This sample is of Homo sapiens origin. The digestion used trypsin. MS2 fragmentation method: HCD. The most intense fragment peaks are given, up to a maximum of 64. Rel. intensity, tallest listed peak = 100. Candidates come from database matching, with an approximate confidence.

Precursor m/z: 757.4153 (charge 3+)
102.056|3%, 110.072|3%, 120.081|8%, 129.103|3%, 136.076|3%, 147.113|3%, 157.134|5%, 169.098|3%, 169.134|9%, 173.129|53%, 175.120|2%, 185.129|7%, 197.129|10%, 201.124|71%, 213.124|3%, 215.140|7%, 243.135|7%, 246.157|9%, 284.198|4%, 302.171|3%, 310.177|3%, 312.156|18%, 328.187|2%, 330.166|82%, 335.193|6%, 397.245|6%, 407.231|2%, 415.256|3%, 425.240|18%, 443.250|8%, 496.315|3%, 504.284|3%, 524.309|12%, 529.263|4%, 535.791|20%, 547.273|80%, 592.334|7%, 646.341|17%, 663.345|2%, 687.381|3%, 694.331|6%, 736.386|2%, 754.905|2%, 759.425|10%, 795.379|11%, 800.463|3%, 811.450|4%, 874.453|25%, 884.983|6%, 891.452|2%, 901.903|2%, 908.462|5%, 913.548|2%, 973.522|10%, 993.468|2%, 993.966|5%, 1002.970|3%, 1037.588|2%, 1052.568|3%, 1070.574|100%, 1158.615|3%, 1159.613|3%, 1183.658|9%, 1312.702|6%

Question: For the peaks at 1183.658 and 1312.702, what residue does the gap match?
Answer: Observed difference: 129.044. Matching residue: glutamate (E). Residue mass: 129.043.

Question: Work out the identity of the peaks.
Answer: 147.113 -> y1 | 335.193 -> y3 | 547.273 -> y5 | 646.341 -> y6 | 759.425 -> y7 | 874.453 -> y8 | 973.522 -> y9 | 1070.574 -> y10 | 535.791 -> y10++ | 1183.658 -> y11 | 592.334 -> y11++ | 1312.702 -> y12 | 129.103 -> y1-H2O | 529.263 -> y5-H2O | 1052.568 -> y10-H2O | 169.098 -> b2-NH3 | 169.134 -> internal PV-CO | 173.129 -> internal SL-CO | 197.129 -> internal PV | 201.124 -> internal SL | 215.140 -> internal LE-CO | 243.135 -> internal LE | 312.156 -> internal PVD | 328.187 -> internal VDI | 330.166 -> internal SLE | 425.240 -> internal LPVD | 443.250 -> internal SLEL | 524.309 -> internal PVDIV | 102.056 -> imm E

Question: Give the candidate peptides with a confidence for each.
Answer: GKVASESVSLELPVDIVPDSTK
Conf.: 90%

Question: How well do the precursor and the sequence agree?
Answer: Calc. m/z 757.4090, error +8.3 ppm.

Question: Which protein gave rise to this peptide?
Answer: Alpha-2-macroglobulin-like protein 1 (A2ML1, A8K2U0), residues 922 to 943.

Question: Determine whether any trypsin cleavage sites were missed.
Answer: No cut occurred after K2, so the count is 1.

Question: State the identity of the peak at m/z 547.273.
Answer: The ion observed at m/z 547.273 is y5. It represents the last 5 residues (PDSTK), charge 1+.